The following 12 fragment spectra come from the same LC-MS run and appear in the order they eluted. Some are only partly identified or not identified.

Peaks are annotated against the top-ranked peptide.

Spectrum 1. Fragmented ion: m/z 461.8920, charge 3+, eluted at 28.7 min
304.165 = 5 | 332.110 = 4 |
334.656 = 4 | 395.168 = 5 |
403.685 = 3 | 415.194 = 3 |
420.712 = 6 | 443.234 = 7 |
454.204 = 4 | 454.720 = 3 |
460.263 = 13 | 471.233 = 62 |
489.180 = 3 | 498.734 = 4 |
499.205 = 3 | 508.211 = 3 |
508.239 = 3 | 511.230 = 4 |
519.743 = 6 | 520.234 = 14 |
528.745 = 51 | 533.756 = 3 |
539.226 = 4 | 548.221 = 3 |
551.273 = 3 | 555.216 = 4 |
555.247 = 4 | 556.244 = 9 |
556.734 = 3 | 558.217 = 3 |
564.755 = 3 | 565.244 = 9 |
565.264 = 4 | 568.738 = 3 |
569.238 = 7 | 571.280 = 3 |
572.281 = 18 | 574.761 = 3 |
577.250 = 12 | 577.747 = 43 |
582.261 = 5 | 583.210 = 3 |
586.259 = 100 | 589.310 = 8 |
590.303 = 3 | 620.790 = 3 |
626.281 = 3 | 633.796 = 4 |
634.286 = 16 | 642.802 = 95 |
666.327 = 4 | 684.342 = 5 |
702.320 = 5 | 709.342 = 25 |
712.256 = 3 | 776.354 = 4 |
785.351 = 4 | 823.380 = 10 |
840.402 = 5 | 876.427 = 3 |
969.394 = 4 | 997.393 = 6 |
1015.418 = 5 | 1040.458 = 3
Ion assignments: y2 304.165, y3 460.263, y4 589.310, y6 840.402, y6++ 420.712, y7++ 471.233, y8++ 528.745, y9++ 586.259, y10++ 642.802, y3-NH3 443.234, y4-NH3 572.281, y5-NH3 709.342, y6-NH3 823.380, y8-H2O++ 519.743, y8-NH3++ 520.234, y9-H2O++ 577.250, y9-NH3++ 577.747, y10-H2O++ 633.796, y10-NH3++ 634.286, int DDT 332.110, int ERE 415.194
Leading candidate: VLDDTNHERER
Certainty: very strong, 99%
Other contenders: none in contention

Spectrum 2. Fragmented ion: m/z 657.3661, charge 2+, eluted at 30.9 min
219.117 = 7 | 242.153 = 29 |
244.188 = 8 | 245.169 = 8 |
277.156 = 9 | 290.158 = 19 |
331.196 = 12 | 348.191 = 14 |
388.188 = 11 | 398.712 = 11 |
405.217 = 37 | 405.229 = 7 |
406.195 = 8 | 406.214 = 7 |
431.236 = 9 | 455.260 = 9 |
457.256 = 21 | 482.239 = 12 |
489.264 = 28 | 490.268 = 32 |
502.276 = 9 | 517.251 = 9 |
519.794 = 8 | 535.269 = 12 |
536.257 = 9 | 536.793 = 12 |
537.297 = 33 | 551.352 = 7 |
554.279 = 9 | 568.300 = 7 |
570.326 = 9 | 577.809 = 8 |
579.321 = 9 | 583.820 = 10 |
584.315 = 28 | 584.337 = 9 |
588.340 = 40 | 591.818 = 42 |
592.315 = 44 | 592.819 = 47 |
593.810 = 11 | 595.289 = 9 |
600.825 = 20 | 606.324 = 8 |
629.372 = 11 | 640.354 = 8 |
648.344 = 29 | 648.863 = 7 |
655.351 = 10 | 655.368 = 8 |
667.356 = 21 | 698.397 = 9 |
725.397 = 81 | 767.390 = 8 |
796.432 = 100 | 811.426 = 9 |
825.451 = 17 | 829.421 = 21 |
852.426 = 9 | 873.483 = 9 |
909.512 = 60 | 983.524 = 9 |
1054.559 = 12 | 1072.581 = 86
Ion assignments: y3 331.196, y5 489.264, y6 588.340, y7 725.397, y8 796.432, y8++ 398.712, y9 909.512, y9++ 455.260, y10 1072.581, y10++ 536.793, y11++ 600.825, b2 242.153, b3 405.217, b7 825.451, b9 983.524, b11++ 584.315, y6-H2O 570.326, y10-H2O 1054.559, y11-H2O++ 591.818, y11-NH3++ 592.315, b3-NH3 388.188, p-NH3++ 648.863, int YL 277.156, int YLA 348.191, y11-NH3++ M+1 592.819
Leading candidate: IQYLAHVASSPK
Certainty: very strong, 99%
Other contenders: none in contention

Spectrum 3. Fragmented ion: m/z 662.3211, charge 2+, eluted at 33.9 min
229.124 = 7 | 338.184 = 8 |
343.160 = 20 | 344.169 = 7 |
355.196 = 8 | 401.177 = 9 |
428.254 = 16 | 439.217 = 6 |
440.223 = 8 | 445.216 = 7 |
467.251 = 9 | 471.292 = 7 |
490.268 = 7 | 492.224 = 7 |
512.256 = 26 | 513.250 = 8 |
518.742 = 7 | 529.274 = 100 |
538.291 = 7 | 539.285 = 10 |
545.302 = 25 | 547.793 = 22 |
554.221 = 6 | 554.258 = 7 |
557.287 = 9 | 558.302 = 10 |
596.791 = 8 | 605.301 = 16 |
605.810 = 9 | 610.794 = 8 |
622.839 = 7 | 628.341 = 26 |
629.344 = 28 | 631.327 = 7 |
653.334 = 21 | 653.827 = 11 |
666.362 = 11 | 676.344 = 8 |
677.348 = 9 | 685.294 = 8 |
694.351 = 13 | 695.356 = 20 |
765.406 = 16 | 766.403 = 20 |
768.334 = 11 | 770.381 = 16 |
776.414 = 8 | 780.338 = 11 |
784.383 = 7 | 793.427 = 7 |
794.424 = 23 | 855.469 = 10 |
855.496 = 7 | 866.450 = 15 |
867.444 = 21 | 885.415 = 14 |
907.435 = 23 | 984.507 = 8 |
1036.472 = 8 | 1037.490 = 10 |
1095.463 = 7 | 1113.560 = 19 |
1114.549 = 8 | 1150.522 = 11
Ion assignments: y3 439.217, y4 538.291, y6 770.381, y7 907.435, y8 1036.472, y8++ 518.742, b5 554.258, b6 685.294, b8 885.415, y7-H2O++ 445.216, b7-H2O 768.334
Leading candidate: STVEHMTVYEK
Certainty: strong, 90%
Other contenders: none in contention

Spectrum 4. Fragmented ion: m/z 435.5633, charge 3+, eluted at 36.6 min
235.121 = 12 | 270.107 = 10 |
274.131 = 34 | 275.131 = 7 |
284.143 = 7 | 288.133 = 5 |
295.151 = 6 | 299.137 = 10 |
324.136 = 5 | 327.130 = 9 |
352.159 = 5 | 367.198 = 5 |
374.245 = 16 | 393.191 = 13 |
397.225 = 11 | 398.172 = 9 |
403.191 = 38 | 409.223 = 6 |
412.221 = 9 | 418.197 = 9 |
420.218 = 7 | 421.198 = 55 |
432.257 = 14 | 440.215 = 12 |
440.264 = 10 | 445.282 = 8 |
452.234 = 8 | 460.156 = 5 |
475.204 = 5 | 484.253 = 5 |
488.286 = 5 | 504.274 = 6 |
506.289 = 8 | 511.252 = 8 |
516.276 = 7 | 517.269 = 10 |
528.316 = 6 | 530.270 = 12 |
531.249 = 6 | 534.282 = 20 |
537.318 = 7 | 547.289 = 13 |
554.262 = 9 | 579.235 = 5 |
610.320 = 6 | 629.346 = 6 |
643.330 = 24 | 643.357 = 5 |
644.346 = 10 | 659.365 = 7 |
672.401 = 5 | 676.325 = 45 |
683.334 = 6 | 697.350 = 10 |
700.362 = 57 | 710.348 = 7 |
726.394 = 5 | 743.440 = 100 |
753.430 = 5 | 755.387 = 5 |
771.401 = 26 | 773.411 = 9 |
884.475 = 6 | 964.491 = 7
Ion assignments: y3 374.245, y4 445.282, y5 528.316, y6 643.330, y7 700.362, y8 771.401, y9 884.475, b2 235.121, b3 421.198, b4 534.282, y7-NH3 683.334, b3-H2O 403.191, b4-H2O 516.276, a4 506.289, int DT(-h2o)A 270.107, int AGDT(-h2o) 327.130, int PWI 397.225
Leading candidate: HPWIAGDT(-h2o)ALNK
Certainty: moderate, 75%
Other contenders: HPWIAGD(-h2o)TALNK [very weak, 15%]
These differ only in where the modification sits.

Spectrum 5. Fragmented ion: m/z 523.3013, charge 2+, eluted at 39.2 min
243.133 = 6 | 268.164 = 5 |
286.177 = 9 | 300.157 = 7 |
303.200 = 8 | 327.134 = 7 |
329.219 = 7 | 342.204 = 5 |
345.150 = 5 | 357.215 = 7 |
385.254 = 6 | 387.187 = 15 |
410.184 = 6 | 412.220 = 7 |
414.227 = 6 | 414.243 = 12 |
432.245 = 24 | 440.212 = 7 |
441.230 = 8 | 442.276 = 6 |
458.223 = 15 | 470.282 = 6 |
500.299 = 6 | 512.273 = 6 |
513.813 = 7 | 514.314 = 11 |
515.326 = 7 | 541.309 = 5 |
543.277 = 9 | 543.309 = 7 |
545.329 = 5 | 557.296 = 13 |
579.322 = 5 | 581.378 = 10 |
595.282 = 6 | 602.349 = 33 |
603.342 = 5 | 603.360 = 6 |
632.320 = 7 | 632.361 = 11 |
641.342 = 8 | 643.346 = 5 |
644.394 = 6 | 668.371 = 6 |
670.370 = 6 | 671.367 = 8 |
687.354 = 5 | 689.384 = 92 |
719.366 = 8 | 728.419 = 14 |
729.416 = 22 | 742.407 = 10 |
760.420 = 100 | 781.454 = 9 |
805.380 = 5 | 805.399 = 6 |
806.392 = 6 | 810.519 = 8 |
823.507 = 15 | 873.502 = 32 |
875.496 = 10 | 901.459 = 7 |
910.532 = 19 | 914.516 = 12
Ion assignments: y3 303.200, y4 432.245, y5 545.329, y6 602.349, y7 689.384, y8 760.420, y9 873.502, b3 286.177, b4 357.215, y7-H2O 671.367, y8-H2O 742.407, b3-H2O 268.164, a4 329.219, int LE 243.133, int GLE 300.157, int LEV 342.204, int SGLE 387.187
Leading candidate: ATLASGLEVGK
Certainty: very strong, 99%
Other contenders: none in contention

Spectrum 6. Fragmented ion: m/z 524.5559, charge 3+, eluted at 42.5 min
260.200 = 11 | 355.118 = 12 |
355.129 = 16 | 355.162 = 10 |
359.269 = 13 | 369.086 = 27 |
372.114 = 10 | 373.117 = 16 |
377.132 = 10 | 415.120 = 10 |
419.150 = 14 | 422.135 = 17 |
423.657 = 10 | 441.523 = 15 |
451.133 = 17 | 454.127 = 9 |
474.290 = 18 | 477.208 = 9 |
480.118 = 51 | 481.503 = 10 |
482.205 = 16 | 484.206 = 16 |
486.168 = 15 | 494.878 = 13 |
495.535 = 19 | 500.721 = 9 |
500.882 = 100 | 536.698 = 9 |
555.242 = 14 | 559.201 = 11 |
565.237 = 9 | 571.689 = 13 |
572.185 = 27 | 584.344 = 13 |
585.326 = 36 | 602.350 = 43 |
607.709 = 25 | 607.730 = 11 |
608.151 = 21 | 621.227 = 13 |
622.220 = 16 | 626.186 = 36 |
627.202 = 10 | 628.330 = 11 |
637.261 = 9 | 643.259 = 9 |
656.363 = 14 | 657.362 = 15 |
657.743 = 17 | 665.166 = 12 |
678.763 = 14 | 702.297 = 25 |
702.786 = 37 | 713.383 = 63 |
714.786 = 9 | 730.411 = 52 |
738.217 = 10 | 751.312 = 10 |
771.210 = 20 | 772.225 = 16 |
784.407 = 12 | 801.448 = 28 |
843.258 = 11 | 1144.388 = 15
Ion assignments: y2 260.200, y3 359.269, y4 474.290, y5 602.350, y6 730.411, y7 801.448, y12++ 702.297, y13+++ 500.882, b6 608.151, b7 771.210, y5-H2O 584.344, y5-NH3 585.326, y6-NH3 713.383, y7-NH3 784.407
Leading candidate: APGAEEYAQQDVLK + an iron(III) ion in place of three protons (+52.911 Da) (site open)
Certainty: strong, 90%
Other contenders: none in contention

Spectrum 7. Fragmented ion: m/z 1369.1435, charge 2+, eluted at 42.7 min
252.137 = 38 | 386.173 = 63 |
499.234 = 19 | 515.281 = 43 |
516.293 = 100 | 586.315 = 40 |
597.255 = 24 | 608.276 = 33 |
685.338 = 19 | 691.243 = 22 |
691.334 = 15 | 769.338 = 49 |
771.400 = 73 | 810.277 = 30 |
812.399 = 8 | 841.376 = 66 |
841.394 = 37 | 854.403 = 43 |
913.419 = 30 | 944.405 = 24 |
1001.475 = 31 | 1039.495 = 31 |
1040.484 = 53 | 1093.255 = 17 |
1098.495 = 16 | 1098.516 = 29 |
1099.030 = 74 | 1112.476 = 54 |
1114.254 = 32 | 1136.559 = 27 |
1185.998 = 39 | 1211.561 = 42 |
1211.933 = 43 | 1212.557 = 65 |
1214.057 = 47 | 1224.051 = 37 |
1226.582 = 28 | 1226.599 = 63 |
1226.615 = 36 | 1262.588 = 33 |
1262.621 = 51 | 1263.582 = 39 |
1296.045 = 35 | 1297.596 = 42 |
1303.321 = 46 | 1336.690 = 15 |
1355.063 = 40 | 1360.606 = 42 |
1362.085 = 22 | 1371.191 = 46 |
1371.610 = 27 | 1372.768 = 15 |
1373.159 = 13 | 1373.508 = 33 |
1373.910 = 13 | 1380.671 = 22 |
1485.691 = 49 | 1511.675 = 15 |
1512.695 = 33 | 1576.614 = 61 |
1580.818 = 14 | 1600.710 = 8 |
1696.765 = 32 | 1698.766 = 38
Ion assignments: y5 515.281, y6 586.315, y8 771.400, y13 1226.599, y16 1485.691, y19++ 913.419, y23++ 1098.516, y25++ 1211.561, y27++ 1297.596, b11 1039.495, b12 1136.559, y15-H2O 1380.671, b8-H2O 691.334, int PAMAQ 499.234
Leading candidate: AAATPEPAMAQPDSTAPEGATGQAPPSSK selected as M+1
Certainty: weak, 60%
Other contenders: something unlisted [weak, 40%]

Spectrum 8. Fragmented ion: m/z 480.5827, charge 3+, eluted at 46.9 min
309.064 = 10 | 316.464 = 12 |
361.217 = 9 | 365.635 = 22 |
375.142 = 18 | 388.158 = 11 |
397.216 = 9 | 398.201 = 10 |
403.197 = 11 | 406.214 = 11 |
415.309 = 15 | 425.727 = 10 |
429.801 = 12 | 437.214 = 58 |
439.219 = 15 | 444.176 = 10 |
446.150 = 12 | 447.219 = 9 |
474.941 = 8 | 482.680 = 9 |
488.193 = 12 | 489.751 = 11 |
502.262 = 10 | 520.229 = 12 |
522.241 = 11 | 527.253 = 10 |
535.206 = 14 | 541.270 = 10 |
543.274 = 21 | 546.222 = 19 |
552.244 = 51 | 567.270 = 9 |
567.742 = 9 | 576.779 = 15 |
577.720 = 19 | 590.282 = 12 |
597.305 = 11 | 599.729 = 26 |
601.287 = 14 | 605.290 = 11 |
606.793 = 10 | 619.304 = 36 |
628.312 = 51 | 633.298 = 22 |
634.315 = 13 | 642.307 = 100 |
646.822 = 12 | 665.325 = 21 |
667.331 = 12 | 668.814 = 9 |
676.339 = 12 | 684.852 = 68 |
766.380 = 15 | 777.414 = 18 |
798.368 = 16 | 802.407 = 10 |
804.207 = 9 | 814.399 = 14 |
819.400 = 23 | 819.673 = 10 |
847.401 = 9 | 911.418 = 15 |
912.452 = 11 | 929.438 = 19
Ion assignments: y3 437.214, y4 552.244, y5 665.325, y6 766.380, y7 929.438, y8++ 543.274, y10++ 628.312, y11++ 684.852, b9++ 502.262, y4-NH3 535.206, y7-H2O 911.418, y10-H2O++ 619.304, y11-NH3++ 676.339
Leading candidate: AIST(-h2o)RYTLDFDR
Certainty: weak, 50%
Other contenders: AIS(-h2o)TRYTLDFDR [weak, 40%]
These differ only in where the modification sits.

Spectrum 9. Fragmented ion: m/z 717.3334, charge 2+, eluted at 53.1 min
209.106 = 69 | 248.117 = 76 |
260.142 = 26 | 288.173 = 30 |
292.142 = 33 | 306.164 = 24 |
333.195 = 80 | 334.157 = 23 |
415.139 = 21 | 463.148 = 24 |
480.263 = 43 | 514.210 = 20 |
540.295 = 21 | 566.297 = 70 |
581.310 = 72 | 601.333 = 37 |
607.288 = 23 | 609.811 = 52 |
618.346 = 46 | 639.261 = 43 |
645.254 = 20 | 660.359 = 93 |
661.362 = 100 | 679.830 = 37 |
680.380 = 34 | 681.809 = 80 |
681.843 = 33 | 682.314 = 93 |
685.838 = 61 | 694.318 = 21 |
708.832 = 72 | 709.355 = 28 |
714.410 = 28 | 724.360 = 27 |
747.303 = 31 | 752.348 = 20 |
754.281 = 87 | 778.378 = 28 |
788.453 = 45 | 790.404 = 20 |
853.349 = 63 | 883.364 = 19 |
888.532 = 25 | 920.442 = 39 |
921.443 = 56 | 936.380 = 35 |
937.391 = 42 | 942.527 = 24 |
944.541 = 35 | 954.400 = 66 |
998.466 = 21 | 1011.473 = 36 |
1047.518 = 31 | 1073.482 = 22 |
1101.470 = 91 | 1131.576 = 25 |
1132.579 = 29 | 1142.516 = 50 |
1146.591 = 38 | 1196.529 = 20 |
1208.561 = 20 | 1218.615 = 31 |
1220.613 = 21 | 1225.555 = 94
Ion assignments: y2 333.195, y3 480.263, y4 581.310, y5 680.380, y8 1011.473, y9 1142.516, y10 1225.555, y11++ 681.809, b2 209.106, b3 292.142, b6 639.261, b7 754.281, b8 853.349, b9 954.400, b10 1101.470, y6-NH3 778.378, b9-H2O 936.380, int MTDD 463.148, y11++ M+1 682.314
Leading candidate: AHT(-h2o)MTDDVTFWK
Certainty: strong, 90%
Other contenders: none in contention

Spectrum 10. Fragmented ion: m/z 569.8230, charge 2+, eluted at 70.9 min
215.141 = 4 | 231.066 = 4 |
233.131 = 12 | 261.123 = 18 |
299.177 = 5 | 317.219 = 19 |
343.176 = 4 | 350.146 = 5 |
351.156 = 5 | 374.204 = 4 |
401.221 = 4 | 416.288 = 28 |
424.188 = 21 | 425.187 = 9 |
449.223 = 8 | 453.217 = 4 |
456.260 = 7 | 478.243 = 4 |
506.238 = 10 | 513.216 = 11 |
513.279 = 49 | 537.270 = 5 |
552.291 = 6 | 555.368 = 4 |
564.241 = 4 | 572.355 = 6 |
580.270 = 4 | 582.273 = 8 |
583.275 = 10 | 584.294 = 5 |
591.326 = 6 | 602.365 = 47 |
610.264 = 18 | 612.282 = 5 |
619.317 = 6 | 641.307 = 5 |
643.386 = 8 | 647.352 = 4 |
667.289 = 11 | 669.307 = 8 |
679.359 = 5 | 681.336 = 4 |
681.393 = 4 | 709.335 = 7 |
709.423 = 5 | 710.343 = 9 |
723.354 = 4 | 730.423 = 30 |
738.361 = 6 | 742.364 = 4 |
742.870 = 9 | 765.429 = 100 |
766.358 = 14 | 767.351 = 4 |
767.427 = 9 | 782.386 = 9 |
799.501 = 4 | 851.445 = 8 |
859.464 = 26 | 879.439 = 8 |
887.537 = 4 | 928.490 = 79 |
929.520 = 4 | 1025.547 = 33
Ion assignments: y3 317.219, y4 416.288, y5 602.365, y6 765.429, y7 928.490, y8 1025.547, y8++ 513.279, b3 374.204, b4 537.270, b5 723.354, b7 879.439, a7 851.445, int PY 261.123, int WVG 343.176, int PYY 424.188, int WVGI 456.260, int YWVG 506.238, int YYW 513.216, int PYYW 610.264, int YYWV 612.282, int PYYWV 709.335, int PYYWVG 766.358
Leading candidate: LPYYWVGIK
Certainty: very strong, 99%
Other contenders: none in contention

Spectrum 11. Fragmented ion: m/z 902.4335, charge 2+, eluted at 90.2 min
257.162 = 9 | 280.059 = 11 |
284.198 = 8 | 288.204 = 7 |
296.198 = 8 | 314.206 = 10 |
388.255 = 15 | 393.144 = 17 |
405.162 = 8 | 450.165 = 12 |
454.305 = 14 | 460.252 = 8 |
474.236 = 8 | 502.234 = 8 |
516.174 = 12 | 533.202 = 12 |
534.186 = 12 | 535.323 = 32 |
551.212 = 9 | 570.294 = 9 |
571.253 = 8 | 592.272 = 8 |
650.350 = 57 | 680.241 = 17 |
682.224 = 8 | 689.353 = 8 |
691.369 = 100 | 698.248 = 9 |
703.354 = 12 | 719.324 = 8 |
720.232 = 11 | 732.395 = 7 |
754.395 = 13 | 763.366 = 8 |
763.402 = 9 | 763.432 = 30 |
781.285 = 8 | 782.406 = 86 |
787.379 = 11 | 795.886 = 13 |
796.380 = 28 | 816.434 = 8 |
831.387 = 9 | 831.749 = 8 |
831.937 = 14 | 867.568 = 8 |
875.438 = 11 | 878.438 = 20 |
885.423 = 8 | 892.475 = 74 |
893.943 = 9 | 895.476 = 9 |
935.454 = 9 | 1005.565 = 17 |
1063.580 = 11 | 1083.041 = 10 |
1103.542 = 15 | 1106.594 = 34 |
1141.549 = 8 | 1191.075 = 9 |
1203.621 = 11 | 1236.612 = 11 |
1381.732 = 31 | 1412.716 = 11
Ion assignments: y3 388.255, y4 535.323, y5 650.350, y6 763.432, y7 892.475, y8 1005.565, b2 280.059, b3 393.144, b4 450.165, b5 551.212, b6 698.248, y2-H2O 257.162, y10-NH3 1236.612, y13-NH3++ 754.395, b5-H2O 533.202, b5-NH3 534.186, b6-H2O 680.241, b7-H2O 781.285
Leading candidate: QC(triox)IGTM(ox)TIEIDFLQK
Certainty: strong, 90%
Other contenders: none in contention

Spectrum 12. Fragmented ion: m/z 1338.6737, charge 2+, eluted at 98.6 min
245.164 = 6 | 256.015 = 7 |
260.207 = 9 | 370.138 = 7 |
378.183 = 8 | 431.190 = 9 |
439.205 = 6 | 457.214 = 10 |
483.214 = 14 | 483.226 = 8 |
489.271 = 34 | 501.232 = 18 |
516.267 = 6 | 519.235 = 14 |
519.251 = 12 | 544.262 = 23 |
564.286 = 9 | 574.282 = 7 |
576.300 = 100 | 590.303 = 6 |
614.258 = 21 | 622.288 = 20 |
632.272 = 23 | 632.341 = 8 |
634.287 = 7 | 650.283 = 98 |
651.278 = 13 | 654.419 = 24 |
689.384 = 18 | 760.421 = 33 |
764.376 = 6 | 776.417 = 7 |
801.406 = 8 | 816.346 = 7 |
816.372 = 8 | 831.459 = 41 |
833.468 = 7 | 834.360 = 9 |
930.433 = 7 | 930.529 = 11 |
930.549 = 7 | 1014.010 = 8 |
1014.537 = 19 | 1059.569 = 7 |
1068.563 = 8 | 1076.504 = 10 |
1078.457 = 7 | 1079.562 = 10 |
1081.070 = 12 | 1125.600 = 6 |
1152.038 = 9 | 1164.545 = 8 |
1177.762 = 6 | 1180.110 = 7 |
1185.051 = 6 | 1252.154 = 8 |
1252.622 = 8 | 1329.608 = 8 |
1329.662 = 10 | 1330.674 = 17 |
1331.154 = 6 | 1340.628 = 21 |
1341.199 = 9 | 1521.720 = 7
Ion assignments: y4 489.271, y5 576.300, y6 689.384, y7 760.421, y8 831.459, y9 930.529, y20++ 1079.562, b6 519.235, b7 650.283, b9 834.360, b11 1076.504, b6-H2O 501.232, b7-H2O 632.272, b9-H2O 816.346, a7 622.288, p-H2O++ 1329.662
Leading candidate: SSSGSLMPSLENLDLSQVAAISNDLK
Certainty: strong, 90%
Other contenders: none in contention

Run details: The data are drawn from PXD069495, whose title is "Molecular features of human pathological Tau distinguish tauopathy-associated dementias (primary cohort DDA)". Species: Homo sapiens. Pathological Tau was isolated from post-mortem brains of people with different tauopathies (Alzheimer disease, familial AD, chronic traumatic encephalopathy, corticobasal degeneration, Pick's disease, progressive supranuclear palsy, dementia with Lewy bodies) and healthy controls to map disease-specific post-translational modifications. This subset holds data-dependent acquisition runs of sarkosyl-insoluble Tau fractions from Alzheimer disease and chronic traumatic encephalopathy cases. Sample details: material: cerebral cortex; clinical group: Alzheimer disease; extract: sarkosyl-insoluble fraction. Cleaved with trypsin. Which instrument? timsTOF Pro.